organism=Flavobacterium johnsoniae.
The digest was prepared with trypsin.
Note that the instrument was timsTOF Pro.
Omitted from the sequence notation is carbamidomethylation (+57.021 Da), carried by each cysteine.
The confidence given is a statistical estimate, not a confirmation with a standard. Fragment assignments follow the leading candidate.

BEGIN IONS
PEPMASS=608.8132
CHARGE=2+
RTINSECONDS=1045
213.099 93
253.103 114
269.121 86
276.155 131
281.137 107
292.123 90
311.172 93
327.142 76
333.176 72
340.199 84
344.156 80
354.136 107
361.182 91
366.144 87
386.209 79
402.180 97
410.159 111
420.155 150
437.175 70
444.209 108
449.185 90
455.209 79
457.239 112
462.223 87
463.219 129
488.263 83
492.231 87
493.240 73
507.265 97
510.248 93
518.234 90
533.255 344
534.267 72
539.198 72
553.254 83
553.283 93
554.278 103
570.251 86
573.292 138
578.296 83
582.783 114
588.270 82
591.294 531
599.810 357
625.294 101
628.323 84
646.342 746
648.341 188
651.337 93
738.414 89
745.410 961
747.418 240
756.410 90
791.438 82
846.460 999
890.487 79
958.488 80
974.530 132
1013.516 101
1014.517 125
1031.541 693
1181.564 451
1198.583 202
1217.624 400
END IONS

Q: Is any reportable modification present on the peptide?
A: No modifications to list.

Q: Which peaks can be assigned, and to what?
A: 276.16: y2+ +EK | 333.18: y3+ +G | 462.22: y4+ +E | 533.26: y5+ +A | 646.34: y6+ +L | 745.41: y7+ +V | 846.46: y8+ +T | 974.53: y9+ +Q | 1031.54: y10+ +G | 573.29: y11++ +N | 444.21: y4-H2O+ | 628.32: y6-H2O+ | 1013.52: y10-H2O+ | 1014.52: y10-NH3+ | 507.27: y10-H2O++ | 354.14: b4-NH3+ | 553.28: b6-H2O+ | 599.81: prec-H2O++

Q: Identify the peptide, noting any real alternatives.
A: ANGQTVLAEGEK
Chance of being right: 0.99